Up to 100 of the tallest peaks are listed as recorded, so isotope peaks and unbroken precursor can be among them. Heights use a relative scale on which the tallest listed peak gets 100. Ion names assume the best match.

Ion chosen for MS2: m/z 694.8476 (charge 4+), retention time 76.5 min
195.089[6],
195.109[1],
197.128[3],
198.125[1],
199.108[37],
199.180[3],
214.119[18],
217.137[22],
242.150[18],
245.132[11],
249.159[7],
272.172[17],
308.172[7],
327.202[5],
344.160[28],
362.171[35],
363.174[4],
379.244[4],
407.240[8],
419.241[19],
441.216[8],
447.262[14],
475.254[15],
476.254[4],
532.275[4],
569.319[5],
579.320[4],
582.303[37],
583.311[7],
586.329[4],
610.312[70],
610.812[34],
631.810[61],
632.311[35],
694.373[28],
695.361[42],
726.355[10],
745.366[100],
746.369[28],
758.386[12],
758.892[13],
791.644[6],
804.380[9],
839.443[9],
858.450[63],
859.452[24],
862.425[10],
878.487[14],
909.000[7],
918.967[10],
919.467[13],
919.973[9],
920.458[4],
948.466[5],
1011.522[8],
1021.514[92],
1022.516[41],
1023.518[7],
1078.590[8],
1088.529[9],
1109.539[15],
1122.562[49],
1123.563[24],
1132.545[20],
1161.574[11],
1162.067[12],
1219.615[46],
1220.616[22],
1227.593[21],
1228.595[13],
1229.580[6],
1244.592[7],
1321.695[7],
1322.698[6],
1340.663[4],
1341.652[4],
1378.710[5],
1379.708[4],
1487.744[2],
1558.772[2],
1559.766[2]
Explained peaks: y3 (441.216); y4 (569.319); y8 (1011.522); y10 (1227.593); y11 (1340.663); y12 (1487.744); y13 (1558.772); y19²⁺ (1161.574); b2 (214.119); b3 (327.202); y9-H2O (1122.562); y9-H2O isotope (1123.563); y19²⁺ isotope (1162.067); y10 isotope (1228.595); y13 isotope (1559.766)
Rank 1: NVLQFTEEKEAFISEEEIAKYMK
Chance of being right: 0.90
Modifications: none | Calculated mass: 2775.3677 Da | Mass error: -2.3 ppm | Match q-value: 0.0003 | Protein match: Chromosome alignment-maintaining phosphoprotein 1 (Champ1, Q8K327) | Position in protein: 671-693 | Taxon: Mus musculus | Order not shown by the fragments: N1-V2, F5-E10, S14-E15, E16-A19, Y21-K23
Probably co-isolated: GIPTYIYYFPR [z=2] - y2 (272.172); y3 (419.241); b5 (532.275); y4 (582.303); y5 (745.366); y6 (858.450); y7 (1021.514); y9 (1219.615)

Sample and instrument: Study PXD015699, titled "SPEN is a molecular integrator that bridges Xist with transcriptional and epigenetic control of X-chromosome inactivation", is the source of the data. The sample comes from Mus musculus. Experimental condition: material: nuclear extract; extract: GFP-trap immunoprecipitate. Proteins were subjected to digestion with trypsin. Tandem mass spectra were obtained on Q Exactive HF-X by means of HCD fragmentation.